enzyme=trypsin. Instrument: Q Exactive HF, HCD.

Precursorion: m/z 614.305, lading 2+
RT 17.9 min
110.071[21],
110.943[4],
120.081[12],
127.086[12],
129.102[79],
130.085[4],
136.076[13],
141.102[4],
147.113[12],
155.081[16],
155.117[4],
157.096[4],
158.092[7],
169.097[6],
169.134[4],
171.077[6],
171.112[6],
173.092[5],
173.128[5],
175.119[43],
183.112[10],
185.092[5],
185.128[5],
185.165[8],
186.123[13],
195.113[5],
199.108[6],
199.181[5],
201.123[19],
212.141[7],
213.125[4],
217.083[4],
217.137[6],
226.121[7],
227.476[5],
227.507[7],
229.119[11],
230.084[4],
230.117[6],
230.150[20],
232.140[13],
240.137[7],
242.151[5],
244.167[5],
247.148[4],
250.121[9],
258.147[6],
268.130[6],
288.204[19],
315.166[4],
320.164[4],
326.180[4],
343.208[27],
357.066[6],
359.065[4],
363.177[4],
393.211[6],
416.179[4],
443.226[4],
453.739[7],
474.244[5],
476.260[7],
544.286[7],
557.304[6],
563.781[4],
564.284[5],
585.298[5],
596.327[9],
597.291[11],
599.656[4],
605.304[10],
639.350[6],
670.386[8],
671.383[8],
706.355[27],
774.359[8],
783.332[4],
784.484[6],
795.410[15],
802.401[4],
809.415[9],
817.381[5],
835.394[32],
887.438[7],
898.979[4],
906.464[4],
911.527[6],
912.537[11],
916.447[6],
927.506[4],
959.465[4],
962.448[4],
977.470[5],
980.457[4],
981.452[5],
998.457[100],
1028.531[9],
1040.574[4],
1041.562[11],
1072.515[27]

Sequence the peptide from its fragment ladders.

The precursor at m/z 614.305, charge 2+, has a neutral mass of 1226.595 Da.

y ladder, read from the C-terminal end, beginning with water plus a proton (19.018):
y1 175.119: +156.101 = R
y3 363.177: +188.058 = a gap, perhaps G + M
y4 476.260: +113.083 = L/I
y5 605.304: +129.044 = E
y6 706.355: +101.051 = T
y7 835.394: +129.039 = E
y8 998.457: +163.063 = Y
Step from the final y ion to the whole peptide (MH+): 229.15 = a gap, perhaps K + T

b series, reading in from the N-terminus, initial value a proton (1.007):
b2 230.150: +229.143 = a gap, perhaps K + T
b3 393.211: +163.061 = Y

Combined: {229.143}YETEL{188.058}R. These steps give only the mass of each gap. Read L as L or I.

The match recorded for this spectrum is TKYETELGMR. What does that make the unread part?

- TK: calculated 229.143, observed 229.143
- GM: calculated 188.062, observed 188.058
The peptide's calculated mass is 1226.597 Da.

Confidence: secure
Fragment annotation: 175.12: y1, 363.18: y3, 476.26: y4, 605.30: y5, 706.36: y6, 835.39: y7, 998.46: y8, 563.78: y9^2, 230.15: b2, 393.21: b3, 158.09: y1-NH3, 817.38: y7-H2O, 980.46: y8-H2O, 212.14: b2-H2O, 213.13: b2-NH3, 136.08: imm Y, 564.28: y9^2 iso1, 981.45: y8-H2O iso1